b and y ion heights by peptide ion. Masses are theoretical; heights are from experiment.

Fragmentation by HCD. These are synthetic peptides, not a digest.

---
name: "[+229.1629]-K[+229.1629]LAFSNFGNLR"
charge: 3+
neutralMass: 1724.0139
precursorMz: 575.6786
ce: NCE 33
peaks:
  - [175.1190, 7700, "y1"]
  - [288.2030, 1000, "y2"]
  - [294.2177, 4900, "b1 2+"]
  - [350.7597, 5200, "b2 2+"]
  - [386.2783, 10000, "b3 2+"]
  - [459.2674, 1899, "y4"]
  - [459.8125, 5000, "b4 2+"]
  - [503.3285, 3201, "b5 2+"]
  - [560.3500, 9502, "b6 2+"]
  - [587.4281, 900, "b1"]
  - [606.3358, 2100, "y5"]
  - [633.8842, 2700, "b7 2+"]
  - [662.3949, 5098, "b8 2+"]
  - [700.5121, 400, "b2"]
  - [719.4164, 9302, "b9 2+"]
  - [771.5493, 400, "b3"]
  - [775.9584, 2900, "b10 2+"]
  - [807.4108, 4099, "y7"]
  - [954.4792, 3999, "y8"]
  - [1025.5164, 2600, "y9"]
  - [1138.6003, 1801, "y10"]

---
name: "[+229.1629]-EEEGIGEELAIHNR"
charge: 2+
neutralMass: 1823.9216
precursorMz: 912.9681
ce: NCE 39
peaks:
  - [175.1190, 8701, "y1"]
  - [289.1619, 3601, "y2"]
  - [359.2128, 10000, "b1"]
  - [426.2208, 4399, "y3"]
  - [488.2554, 8198, "b2"]
  - [610.3420, 2400, "y5"]
  - [617.2980, 6602, "b3"]
  - [674.3195, 8999, "b4"]
  - [723.4260, 4800, "y6"]
  - [787.4035, 7202, "b5"]
  - [844.4250, 3000, "b6"]
  - [852.4686, 3899, "y7"]
  - [973.4676, 4199, "b7"]
  - [981.5112, 1100, "y8"]
  - [1038.5327, 4099, "y9"]
  - [1102.5101, 6899, "b8"]
  - [1151.6167, 1200, "y10"]
  - [1208.6382, 5098, "y11"]
  - [1215.5942, 3899, "b9"]
  - [1286.6313, 4299, "b10"]
  - [1337.6808, 2200, "y12"]
  - [1399.7155, 1300, "b11"]
  - [1466.7234, 1300, "y13"]
  - [1650.8173, 800, "b13"]

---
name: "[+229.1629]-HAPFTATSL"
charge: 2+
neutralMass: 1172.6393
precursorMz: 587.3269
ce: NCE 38
peaks:
  - [110.0706, 357, "Imm-H"]
  - [132.1019, 1071, "y1"]
  - [219.1339, 2620, "y2"]
  - [320.1816, 357, "y3"]
  - [341.6974, 2739, "b4 2+"]
  - [367.2291, 3452, "b1"]
  - [392.2212, 2142, "b5 2+"]
  - [427.7397, 1071, "b6 2+"]
  - [438.2662, 10000, "b2"]
  - [478.2636, 119, "b7 2+"]
  - [535.3190, 357, "b3"]
  - [682.3874, 2142, "b4"]
  - [783.4351, 1190, "b5"]
  - [854.4722, 952, "b6"]
  - [955.5199, 119, "b7"]

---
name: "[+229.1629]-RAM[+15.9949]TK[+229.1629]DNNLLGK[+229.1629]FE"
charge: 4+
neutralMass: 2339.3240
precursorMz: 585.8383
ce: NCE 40
peaks:
  - [148.0604, 900, "y1"]
  - [193.6393, 500, "b1 2+"]
  - [295.1288, 1300, "y2"]
  - [386.2713, 400, "b1"]
  - [393.2303, 3999, "b6 3+"]
  - [411.7498, 300, "y5 2+"]
  - [431.2446, 700, "b7 3+"]
  - [469.2589, 5601, "b8 3+"]
  - [506.9536, 2300, "b9 3+"]
  - [544.6483, 600, "b10 3+"]
  - [563.6555, 300, "b11 3+"]
  - [582.3347, 200, "y8 2+"]
  - [589.3418, 600, "b6 2+"]
  - [646.3633, 400, "b7 2+"]
  - [652.3867, 1700, "y3"]
  - [682.7414, 200, "b12 3+"]
  - [703.3848, 2200, "b8 2+"]
  - [709.4082, 10000, "y4"]
  - [759.9268, 400, "b9 2+"]
  - [818.4772, 500, "y10 2+"]
  - [822.4922, 3999, "y5"]
  - [935.5764, 300, "y6"]
  - [1049.6193, 100, "y7"]
  - [1163.6622, 300, "y8"]

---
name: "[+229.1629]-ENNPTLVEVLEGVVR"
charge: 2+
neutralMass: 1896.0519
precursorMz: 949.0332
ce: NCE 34
peaks:
  - [175.1190, 5200, "y1"]
  - [274.1874, 500, "y2"]
  - [359.2128, 6201, "b1"]
  - [373.2558, 200, "y3"]
  - [430.2773, 7598, "y4"]
  - [473.2557, 4299, "b2"]
  - [587.2986, 10000, "b3"]
  - [655.8876, 200, "y12 2+"]
  - [672.4039, 1000, "y6"]
  - [684.3514, 800, "b4"]
  - [771.4723, 2500, "y7"]
  - [785.3991, 1700, "b5"]
  - [898.4832, 3201, "b6"]
  - [900.5149, 2300, "y8"]
  - [997.5516, 2400, "b7"]
  - [999.5833, 1801, "y9"]
  - [1112.6674, 1100, "y10"]
  - [1126.5941, 1801, "b8"]
  - [1213.7151, 600, "y11"]
  - [1225.6626, 1000, "b9"]
  - [1310.7678, 3899, "y12"]
  - [1338.7467, 300, "b10"]
  - [1424.8108, 800, "y13"]
  - [1467.7892, 500, "b11"]
  - [1524.8107, 200, "b12"]
  - [1538.8536, 800, "y14"]

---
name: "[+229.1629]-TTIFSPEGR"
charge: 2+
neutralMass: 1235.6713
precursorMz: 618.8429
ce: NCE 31
peaks:
  - [175.1190, 1899, "y1"]
  - [232.1404, 10000, "y2"]
  - [331.2179, 2500, "b1"]
  - [432.2656, 2000, "b2"]
  - [458.2358, 1200, "y4"]
  - [545.2678, 1100, "y5"]
  - [545.3496, 3000, "b3"]
  - [692.3362, 1300, "y6"]
  - [692.4180, 3000, "b4"]
  - [779.4501, 6099, "b5"]
  - [805.4203, 1500, "y7"]
  - [906.4680, 3501, "y8"]
  - [1005.5454, 6802, "b7"]
  - [1062.5669, 1300, "b8"]

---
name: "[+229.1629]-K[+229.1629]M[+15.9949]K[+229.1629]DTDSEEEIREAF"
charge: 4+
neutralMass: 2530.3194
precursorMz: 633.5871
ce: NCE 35
peaks:
  - [166.0863, 4243, "y1"]
  - [237.1234, 1212, "y2"]
  - [294.2177, 1818, "b1 2+"]
  - [367.7354, 303, "b2 2+"]
  - [402.9210, 8789, "b4 3+"]
  - [436.6035, 606, "b5 3+"]
  - [474.9458, 10000, "b6 3+"]
  - [503.9565, 606, "b7 3+"]
  - [522.2671, 1212, "y4"]
  - [546.9707, 2424, "b8 3+"]
  - [589.9849, 3030, "b9 3+"]
  - [603.8778, 303, "b4 2+"]
  - [632.9991, 6362, "b10 3+"]
  - [635.3511, 7881, "y5"]
  - [670.6938, 909, "b11 3+"]
  - [722.7275, 606, "b12 3+"]
  - [764.3937, 2424, "y6"]
  - [765.7417, 1515, "b13 3+"]
  - [893.4363, 2424, "y7"]
  - [899.4388, 606, "y13 2+"]
  - [948.9950, 303, "b10 2+"]
  - [1022.4789, 606, "y8"]
  - [1109.5110, 6060, "y9"]
  - [1224.5378, 606, "y10"]
  - [1325.5856, 2424, "y11"]

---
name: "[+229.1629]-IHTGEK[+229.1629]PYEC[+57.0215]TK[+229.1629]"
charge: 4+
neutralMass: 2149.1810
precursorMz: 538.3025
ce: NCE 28
peaks:
  - [239.1653, 500, "y2 2+"]
  - [240.6602, 1300, "b2 2+"]
  - [291.1841, 1100, "b3 2+"]
  - [319.1807, 1400, "y3 2+"]
  - [319.6948, 700, "b4 2+"]
  - [343.2543, 700, "b1"]
  - [375.5658, 5898, "b6 3+"]
  - [376.2757, 3101, "y1"]
  - [383.7020, 300, "y4 2+"]
  - [384.2161, 1899, "b5 2+"]
  - [407.9167, 1600, "b7 3+"]
  - [461.9284, 300, "y7 3+"]
  - [462.2711, 2800, "b8 3+"]
  - [465.2336, 100, "y5 2+"]
  - [477.3234, 4700, "y2"]
  - [480.3132, 2200, "b2"]
  - [505.2853, 7202, "b9 3+"]
  - [513.7600, 4700, "y6 2+"]
  - [557.6323, 1000, "y10 3+"]
  - [558.6289, 3000, "b10 3+"]
  - [562.8450, 10000, "b6 2+"]
  - [581.3608, 100, "b3"]
  - [592.3115, 400, "b11 3+"]
  - [637.3541, 3799, "y3"]
  - [692.3890, 900, "y7 2+"]
  - [692.9031, 1300, "b8 2+"]
  - [756.9103, 400, "y8 2+"]
  - [757.4244, 1700, "b9 2+"]
  - [766.3967, 1500, "y4"]
  - [785.4210, 1200, "y9 2+"]
  - [835.9448, 300, "y10 2+"]
  - [837.4397, 200, "b10 2+"]
  - [929.4600, 400, "y5"]
  - [1026.5127, 900, "y6"]

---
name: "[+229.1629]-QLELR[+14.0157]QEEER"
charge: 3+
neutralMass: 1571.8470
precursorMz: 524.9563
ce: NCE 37
peaks:
  - [175.1190, 7300, "y1"]
  - [304.1616, 9302, "y2"]
  - [345.6563, 100, "y5 2+"]
  - [358.2288, 3999, "b1"]
  - [430.7147, 200, "y6 2+"]
  - [433.2041, 1700, "y3"]
  - [442.2818, 1000, "b5 2+"]
  - [471.3128, 3501, "b2"]
  - [487.2567, 10000, "y7 2+"]
  - [506.3111, 400, "b6 2+"]
  - [551.7780, 200, "y8 2+"]
  - [562.2467, 1500, "y4"]
  - [570.8323, 2300, "b7 2+"]
  - [600.3555, 8198, "b3"]
  - [608.3200, 700, "y9 2+"]
  - [635.3536, 4900, "b8 2+"]
  - [690.3053, 2500, "y5"]
  - [699.8749, 2800, "b9 2+"]
  - [713.4395, 1400, "b4"]

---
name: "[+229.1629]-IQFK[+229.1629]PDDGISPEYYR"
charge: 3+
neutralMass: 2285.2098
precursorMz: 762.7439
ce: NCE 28
peaks:
  - [175.1190, 1300, "y1"]
  - [338.1823, 200, "y2"]
  - [343.2543, 1600, "b1"]
  - [471.3128, 1000, "b2"]
  - [488.3232, 4700, "b4 2+"]
  - [501.2456, 1600, "y3"]
  - [536.8496, 200, "b5 2+"]
  - [594.3631, 8701, "b6 2+"]
  - [618.3813, 400, "b3"]
  - [651.8765, 10000, "b7 2+"]
  - [656.2962, 200, "y11 2+"]
  - [680.3873, 800, "b8 2+"]
  - [727.3409, 800, "y5"]
  - [736.9293, 1400, "b9 2+"]
  - [780.4453, 2000, "b10 2+"]
  - [814.3730, 800, "y6"]
  - [834.9252, 500, "y12 2+"]
  - [893.4930, 2300, "b12 2+"]
  - [908.4594, 700, "y13 2+"]
  - [972.4886, 1300, "y14 2+"]
  - [975.0247, 800, "b13 2+"]
  - [984.4785, 3101, "y8"]
  - [1056.5563, 600, "b14 2+"]
  - [1099.5055, 1700, "y9"]
  - [1311.5852, 600, "y11"]